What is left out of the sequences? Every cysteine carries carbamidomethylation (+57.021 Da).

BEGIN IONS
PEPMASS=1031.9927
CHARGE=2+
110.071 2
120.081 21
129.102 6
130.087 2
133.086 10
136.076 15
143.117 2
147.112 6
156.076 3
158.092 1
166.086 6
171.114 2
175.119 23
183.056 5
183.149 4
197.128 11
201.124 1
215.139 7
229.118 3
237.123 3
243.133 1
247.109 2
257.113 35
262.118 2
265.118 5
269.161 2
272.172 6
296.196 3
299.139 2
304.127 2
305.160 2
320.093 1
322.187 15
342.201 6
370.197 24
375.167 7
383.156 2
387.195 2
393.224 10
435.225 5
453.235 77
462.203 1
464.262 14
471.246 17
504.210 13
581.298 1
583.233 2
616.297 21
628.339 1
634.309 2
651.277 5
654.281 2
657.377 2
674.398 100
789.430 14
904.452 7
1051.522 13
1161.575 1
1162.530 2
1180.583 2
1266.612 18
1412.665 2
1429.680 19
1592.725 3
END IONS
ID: [Formyl]-EVLTYYSQFDDPIAAFR
Probability: 0.90
Formula: C96H135N21O30
Calculated monoisotopic mass: 2061.9684 Da
Mass error: +1.2 ppm
Backbone bonds with an ion: 13 of 16
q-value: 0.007
Observed mass: 2061.971 Da
Marked peaks:
120.081	F immonium
136.076	Y immonium
158.092	y1-NH3+
175.119	y1+
197.128	LT-H2O internal
215.139	LT internal
229.118	a2+
237.123	TY-CO internal
247.109	TY-H2O internal
257.113	b2+
265.118	TY internal
305.160	y2-NH3+
322.187	y2+
342.201	a3+
370.197	b3+
393.224	y3+
453.235	b4-H2O+
464.262	y4+
471.246	b4+
616.297	b5-H2O+
634.309	b5+
657.377	y6-NH3+
674.398	y6+
789.430	y7+
904.452	y8+
1051.522	y9+
1161.575	y10-H2O+
1266.612	y11+
1429.680	y12+
1592.725	y13+

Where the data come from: Organisms in this study: Spodoptera frugiperda and Trichoplusia ni. Sample conditions: strain: Sf21; material: cells; extract: tryptic peptides, high pH reversed-phase prefractionated; method: MaxQuant Andromeda peak list, HCD FTMS. Digestion protease: trypsin. The peak lists were processed by MaxQuant, which moves fragments of known charge to their 1+ m/z.